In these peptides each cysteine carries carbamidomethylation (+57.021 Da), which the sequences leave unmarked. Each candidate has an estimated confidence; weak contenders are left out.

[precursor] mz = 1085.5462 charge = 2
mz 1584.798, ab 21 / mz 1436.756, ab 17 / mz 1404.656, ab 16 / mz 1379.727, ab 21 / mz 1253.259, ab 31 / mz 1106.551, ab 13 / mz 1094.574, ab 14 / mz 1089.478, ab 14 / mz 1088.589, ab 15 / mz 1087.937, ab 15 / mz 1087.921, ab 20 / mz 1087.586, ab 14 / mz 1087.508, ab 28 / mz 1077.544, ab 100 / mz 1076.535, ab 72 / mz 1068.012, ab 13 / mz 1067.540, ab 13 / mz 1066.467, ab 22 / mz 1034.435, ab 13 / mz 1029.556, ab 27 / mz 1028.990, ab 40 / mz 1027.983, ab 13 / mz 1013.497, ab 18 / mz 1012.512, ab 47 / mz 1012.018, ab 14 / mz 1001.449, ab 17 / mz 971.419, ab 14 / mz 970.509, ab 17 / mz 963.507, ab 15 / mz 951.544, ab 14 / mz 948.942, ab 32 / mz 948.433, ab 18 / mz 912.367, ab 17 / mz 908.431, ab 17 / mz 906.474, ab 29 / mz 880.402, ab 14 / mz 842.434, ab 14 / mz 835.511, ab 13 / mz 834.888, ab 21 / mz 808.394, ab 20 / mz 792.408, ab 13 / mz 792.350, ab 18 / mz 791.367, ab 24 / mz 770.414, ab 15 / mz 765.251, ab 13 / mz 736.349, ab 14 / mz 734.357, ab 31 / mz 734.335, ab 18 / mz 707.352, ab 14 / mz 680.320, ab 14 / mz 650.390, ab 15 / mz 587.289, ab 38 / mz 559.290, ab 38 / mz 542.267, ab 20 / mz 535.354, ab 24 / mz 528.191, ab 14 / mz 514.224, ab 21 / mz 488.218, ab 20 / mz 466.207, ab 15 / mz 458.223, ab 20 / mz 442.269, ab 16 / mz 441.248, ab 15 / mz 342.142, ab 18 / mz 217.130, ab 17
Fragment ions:
535.354,y4+
650.390,y5+
835.511,y7+
1379.727,y12+
1436.756,y13+
792.408,y14++
906.474,y16++
963.507,y17++
1012.018,y18++
488.218,b4+
587.289,b5+
734.357,b6+
791.367,b7+
948.433,b17++
1012.512,b18++
342.142,b3-NH3+
1087.508,b10-H2O+
217.130,a2+
559.290,a5+
1076.535,parent-H2O++
948.942,b17++ M+1
Proposed sequence: FPNEVFGNISDDGKDFIKK
ID confidence: firm
Modifications: none | Formula: C99H148N24O31 | Theoretical neutral mass: 2169.0742 Da | Error: +1.7 ppm | Share of listed intensity explained: 40% | Bond coverage: 12 of 18 | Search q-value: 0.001 | Measured neutral mass: 2169.078 Da

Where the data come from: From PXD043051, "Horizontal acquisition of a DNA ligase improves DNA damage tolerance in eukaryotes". Sample origin: Adineta vaga. Experimental condition: material: whole animal soluble protein extract. The digest was prepared with trypsin. Run on timsTOF Pro.